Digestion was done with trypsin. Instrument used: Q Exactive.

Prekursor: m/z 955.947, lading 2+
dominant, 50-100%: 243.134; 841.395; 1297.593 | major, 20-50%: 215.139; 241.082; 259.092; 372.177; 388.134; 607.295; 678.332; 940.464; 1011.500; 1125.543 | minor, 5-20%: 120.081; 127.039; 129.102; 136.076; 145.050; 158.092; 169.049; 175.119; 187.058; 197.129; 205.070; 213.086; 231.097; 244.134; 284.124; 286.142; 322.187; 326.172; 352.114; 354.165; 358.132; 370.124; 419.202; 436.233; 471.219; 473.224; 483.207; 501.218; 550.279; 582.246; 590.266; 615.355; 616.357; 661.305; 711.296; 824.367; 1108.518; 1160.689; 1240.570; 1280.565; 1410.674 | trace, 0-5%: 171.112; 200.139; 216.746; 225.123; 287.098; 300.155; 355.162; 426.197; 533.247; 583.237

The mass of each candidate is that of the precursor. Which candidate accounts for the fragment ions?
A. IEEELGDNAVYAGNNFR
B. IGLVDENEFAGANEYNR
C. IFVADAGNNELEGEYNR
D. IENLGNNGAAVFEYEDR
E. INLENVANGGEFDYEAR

The answer is IEEELGDNAVYAGNNFR, option A. Tally of matched b and y ions: 16 for A, 2 for B, 1 for C, 4 for D and 1 for E.

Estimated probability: 99%
Matched peaks: imm. F (120.081) | imm. Y (136.076) | y(1)-NH3 (158.092) | int(LG) (171.112) | y(1) (175.119) | a(2) (215.139) | b(2)-H2O (225.123) | int(EE-CO) (231.097) | int(EE-H2O) (241.082) | b(2) (243.134) | int(EE) (259.092) | int(LGD) (286.142) | int(GDN) (287.098) | int(ELG) (300.155) | y(2) (322.187) | b(3)-H2O (354.165) | int(EEE-H2O) (370.124) | b(3) (372.177) | int(EEE) (388.134) | y(3)-NH3 (419.202) | y(3) (436.233) | a(4) (473.224) | b(4)-H2O (483.207) | b(4) (501.218) | y(4)-NH3 (533.247) | y(4) (550.279) | y(5)-NH3 (590.266) | y(5) (607.295) | y(6)-NH3 (661.305) | y(6) (678.332) | y(7)-NH3 (824.367) | y(7) (841.395) | y(8) (940.464) | y(9) (1011.500) | y(10)-NH3 (1108.518) | y(10) (1125.543) | y(11) (1240.570) | y(12)-NH3 (1280.565) | y(12) (1297.593) | y(13) (1410.674)